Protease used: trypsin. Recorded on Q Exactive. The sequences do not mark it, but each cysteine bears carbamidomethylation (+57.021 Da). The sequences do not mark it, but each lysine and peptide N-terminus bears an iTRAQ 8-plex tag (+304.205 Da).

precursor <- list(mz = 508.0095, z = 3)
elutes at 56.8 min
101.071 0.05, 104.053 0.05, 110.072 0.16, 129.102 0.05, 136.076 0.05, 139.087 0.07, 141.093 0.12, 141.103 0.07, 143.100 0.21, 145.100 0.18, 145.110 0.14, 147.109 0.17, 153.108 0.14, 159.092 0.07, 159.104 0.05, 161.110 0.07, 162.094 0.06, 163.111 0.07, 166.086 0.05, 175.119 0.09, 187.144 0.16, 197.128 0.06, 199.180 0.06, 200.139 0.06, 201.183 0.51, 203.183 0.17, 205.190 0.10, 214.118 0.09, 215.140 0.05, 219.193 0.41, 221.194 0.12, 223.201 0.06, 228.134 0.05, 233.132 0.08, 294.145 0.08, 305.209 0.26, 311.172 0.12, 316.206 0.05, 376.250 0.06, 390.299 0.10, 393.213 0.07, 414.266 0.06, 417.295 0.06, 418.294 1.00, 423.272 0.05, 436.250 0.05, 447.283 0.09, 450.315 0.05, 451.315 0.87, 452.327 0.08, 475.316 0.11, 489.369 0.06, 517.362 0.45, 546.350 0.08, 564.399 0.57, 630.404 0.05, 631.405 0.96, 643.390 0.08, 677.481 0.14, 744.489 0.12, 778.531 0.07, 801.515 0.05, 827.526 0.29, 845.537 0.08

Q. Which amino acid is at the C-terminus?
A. K (lysine).

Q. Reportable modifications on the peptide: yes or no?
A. No, none to report.

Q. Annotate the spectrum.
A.
  451.315 y1 +K
  564.399 y2 +I
  677.481 y3 +I
  778.531 y4 +T
  418.294 b1 +L
  517.362 b2 +V
  631.405 b3 +N
  744.489 b4 +I
  845.537 b5 +T
  827.526 b5-H2O
  390.299 a1
  489.369 a2
  187.144 internal IT-CO
  197.128 internal IT-H2O
  200.139 internal NI-CO
  214.118 internal VN
  215.140 internal IT
  228.134 internal NI
  305.209 intact tag

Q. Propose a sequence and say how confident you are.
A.
#1 LVNITIIK [fairly high]
#2 IVNITILK [very low]
The sequence fits with Ile and with Leu.

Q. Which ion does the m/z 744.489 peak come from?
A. m/z 744.489 is labelled b4, which refers to the first 4 residues (LVNI), charge 1+.

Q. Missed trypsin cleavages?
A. Count: 0.

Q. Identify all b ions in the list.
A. b1, b2, b3, b4 and b5.

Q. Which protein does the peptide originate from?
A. Integrin beta-4 (ITGB4, P16144), residues 978 to 985; it is shared, with other genes numbering 1.